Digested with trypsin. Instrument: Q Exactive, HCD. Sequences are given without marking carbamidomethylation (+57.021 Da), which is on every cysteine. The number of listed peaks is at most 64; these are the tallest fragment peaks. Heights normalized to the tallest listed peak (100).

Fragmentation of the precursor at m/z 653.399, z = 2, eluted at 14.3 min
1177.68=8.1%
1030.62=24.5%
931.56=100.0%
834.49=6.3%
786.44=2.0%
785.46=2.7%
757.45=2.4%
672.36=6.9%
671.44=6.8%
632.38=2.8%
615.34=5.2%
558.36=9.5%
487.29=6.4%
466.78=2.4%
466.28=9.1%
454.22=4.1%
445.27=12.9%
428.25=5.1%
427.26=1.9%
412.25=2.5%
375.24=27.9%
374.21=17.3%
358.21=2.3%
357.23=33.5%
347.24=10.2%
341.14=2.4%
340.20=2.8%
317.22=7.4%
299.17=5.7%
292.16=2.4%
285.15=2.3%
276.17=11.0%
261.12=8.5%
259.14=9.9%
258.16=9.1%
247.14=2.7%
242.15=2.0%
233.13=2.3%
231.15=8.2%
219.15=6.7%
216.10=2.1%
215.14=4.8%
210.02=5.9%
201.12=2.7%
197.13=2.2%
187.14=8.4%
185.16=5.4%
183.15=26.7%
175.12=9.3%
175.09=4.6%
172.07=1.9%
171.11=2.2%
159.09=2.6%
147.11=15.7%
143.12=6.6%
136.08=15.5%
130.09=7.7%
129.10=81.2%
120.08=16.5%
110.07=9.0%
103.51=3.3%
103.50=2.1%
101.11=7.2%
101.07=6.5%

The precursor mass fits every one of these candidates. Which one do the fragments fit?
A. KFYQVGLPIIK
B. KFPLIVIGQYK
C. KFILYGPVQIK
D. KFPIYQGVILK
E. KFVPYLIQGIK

E - KFVPYLIQGIK. Matches among the b and y ions: 4 for A, 4 for B, 4 for C, 4 for D and 12 for E.

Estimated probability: 99%
Labelled peaks: {"101.07": "imm Q", "101.11": "a1", "120.08": "imm F", "129.10": "y1-H2O", "130.09": "y1-NH3", "136.08": "imm Y", "143.12": "internal GI-CO", "147.11": "y1", "171.11": "internal GI", "197.13": "internal VP", "219.15": "internal FV-CO", "233.13": "internal PY-CO", "242.15": "internal IQ", "247.14": "internal FV", "258.16": "b2-H2O", "259.14": "b2-NH3", "261.12": "internal PY", "276.17": "b2", "299.17": "internal IQG", "317.22": "y3", "347.24": "a3", "357.23": "b3-H2O", "358.21": "b3-NH3", "374.21": "internal PYL", "375.24": "b3", "412.25": "internal LIQG", "427.26": "y4-H2O", "428.25": "y4-NH3", "445.27": "y4", "466.28": "y8^2", "487.29": "internal PYLI", "558.36": "y5", "615.34": "internal PYLIQ", "671.44": "y6", "834.49": "y7", "931.56": "y8", "1030.62": "y9", "1177.68": "y10"}